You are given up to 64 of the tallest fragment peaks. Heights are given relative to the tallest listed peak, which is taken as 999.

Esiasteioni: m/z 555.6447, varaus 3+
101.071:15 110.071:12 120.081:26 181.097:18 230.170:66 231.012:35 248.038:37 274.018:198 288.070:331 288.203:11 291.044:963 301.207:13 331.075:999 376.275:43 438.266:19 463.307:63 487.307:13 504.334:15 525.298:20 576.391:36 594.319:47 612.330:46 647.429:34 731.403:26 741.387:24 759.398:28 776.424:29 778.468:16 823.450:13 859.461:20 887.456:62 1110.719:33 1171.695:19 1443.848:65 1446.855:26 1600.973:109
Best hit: [TMT6plex]-AHSSFQMALSK[TMT6plex] (strong, 90%)
Modifications: a TMT 6/10/11-plex tag on the N-terminus and a TMT 6/10/11-plex tag on K11
Precursor mass error: +0.1 ppm
Explained intensity: 17%
Backbone bonds with an ion: 10 of 10
Source protein: Isocitrate dehydrogenase [NADP] cytoplasmic (IDH1, O75874)
Location: 193-203
Organism: Homo sapiens
Observed mass: 1663.912 Da
Cleavage: one end was not made by the enzyme
Order not fixed by the main ion series: none
Peak annotations: 230.170 (whole tag) | 463.307 (y2) | 887.456 (b6) | 594.319 (b4-H2O) | 612.330 (b4) | 376.275 (y1) | 576.391 (y3) | 647.429 (y4) | 759.398 (b5) | 731.403 (a5) | 120.081 (F immonium) | 741.387 (b5-H2O) | 525.298 (b3) | 859.461 (a6) | 438.266 (b2) | 778.468 (y5) | 101.071 (Q immonium) | 301.207 (b1) | 110.071 (H immonium)

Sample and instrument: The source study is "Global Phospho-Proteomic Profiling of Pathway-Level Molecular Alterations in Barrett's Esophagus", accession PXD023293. Biological source: Homo sapiens. Experimental condition: material: esophageal biopsy; multiplexed: Barrett's esophagus, paired adjacent normal and non-Barrett's control biopsies. Proteins were subjected to digestion with trypsin. Acquisition instrument: Q Exactive HF-X. Where isotope peaks gave a fragment's charge, it was converted to its singly charged m/z.